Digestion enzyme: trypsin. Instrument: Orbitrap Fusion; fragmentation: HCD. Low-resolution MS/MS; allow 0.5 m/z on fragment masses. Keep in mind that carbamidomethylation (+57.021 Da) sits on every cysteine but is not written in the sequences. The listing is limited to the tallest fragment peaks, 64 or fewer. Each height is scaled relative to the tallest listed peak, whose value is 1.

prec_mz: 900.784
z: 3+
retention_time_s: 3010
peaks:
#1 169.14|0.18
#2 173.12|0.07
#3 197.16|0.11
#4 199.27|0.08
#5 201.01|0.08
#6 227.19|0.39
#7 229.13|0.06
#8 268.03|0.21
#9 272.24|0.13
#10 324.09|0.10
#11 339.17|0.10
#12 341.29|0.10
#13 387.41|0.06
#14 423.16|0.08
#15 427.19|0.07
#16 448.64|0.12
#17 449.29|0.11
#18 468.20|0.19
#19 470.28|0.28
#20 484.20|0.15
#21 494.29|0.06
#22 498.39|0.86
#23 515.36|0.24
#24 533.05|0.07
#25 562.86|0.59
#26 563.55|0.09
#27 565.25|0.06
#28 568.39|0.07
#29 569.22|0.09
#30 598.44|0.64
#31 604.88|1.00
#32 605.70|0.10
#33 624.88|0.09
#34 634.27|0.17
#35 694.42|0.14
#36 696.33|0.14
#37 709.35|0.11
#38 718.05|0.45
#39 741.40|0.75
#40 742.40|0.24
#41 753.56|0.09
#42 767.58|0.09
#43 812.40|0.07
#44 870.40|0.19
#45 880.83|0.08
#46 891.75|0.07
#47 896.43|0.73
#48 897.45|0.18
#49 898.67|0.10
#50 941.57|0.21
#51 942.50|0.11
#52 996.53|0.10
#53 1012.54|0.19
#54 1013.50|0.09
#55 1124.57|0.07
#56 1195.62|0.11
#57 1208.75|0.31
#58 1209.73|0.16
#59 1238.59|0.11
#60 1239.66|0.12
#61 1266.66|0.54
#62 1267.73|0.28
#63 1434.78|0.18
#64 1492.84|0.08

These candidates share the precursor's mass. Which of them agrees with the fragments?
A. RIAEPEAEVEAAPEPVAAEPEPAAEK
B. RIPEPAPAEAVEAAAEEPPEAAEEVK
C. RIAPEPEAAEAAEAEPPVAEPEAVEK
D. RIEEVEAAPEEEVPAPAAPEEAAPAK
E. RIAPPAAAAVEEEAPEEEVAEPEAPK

A, which is RIAEPEAEVEAAPEPVAAEPEPAAEK. b and y ions with a match: 25 for A, 2 for B, 4 for C, 8 for D and 7 for E.

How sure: 0.99
What each peak is: 341.29 (b(3)), 448.64 (b(8)^2+), 470.28 (b(4)), 498.39 (b(9)^2+), 515.36 (y(5)), 562.86 (b(10)^2+), 598.44 (b(11)^2+), 604.88 (y(12)^2+), 696.33 (b(6)), 709.35 (y(14)-17^2+ or y(14)-18^2+), 718.05 (y(14)^2+), 741.40 (y(7)), 742.40 (y(7) isotope), 753.56 (y(15)^2+), 767.58 (b(7)), 870.40 (y(8)), 880.83 (b(17)^2+), 896.43 (b(8)), 897.45 (b(8) isotope), 941.57 (y(9)), 942.50 (y(9) isotope), 1012.54 (y(10)), 1013.50 (y(10) isotope), 1124.57 (b(10)), 1195.62 (b(11)), 1208.75 (y(12)), 1209.73 (y(12) isotope), 1266.66 (b(12)), 1267.73 (b(12) isotope), 1434.78 (y(14)), 1492.84 (b(14))